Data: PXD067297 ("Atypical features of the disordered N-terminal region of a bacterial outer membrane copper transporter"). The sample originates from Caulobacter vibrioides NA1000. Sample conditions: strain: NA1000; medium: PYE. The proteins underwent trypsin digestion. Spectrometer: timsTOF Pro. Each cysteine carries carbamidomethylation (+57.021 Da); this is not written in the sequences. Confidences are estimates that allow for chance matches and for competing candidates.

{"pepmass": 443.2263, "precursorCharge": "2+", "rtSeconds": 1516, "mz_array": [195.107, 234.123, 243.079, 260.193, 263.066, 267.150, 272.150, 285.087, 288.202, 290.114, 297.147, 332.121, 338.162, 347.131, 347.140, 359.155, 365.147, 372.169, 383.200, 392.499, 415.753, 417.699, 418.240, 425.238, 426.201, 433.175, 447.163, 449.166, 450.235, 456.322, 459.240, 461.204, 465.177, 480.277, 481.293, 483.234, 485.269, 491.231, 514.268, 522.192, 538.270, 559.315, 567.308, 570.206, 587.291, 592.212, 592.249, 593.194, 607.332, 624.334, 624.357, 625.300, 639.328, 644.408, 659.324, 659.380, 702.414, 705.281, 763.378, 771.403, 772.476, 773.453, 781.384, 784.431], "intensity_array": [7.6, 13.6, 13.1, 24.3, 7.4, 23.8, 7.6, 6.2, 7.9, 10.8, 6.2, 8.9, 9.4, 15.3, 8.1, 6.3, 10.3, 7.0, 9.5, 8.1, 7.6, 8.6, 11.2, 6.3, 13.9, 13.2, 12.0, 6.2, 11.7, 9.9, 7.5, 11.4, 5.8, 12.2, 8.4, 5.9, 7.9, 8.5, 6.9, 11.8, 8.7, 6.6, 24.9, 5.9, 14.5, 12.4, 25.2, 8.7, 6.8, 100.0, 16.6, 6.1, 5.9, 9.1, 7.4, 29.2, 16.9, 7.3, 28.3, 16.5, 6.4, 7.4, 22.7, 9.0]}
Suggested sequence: NFGSYGLK - 99%
Modifications: none
Molecular formula: C41H60N10O12
Monoisotopic mass: 884.4392 Da
Precursor mass error: -1.3 ppm
Matched intensity: 24%
Protein match: Large ribosomal subunit protein uL16 (rplP, B8H4E1)
Organism: Caulobacter vibrioides
Neutral mass: 884.438 Da
Order not fixed by the main ion series: Y5-G6, L7-K8
Peak annotations: 234.123 a2+; 260.193 y2+; 480.277 y4+; 567.308 y5+; 624.334 y6+; 771.403 y7+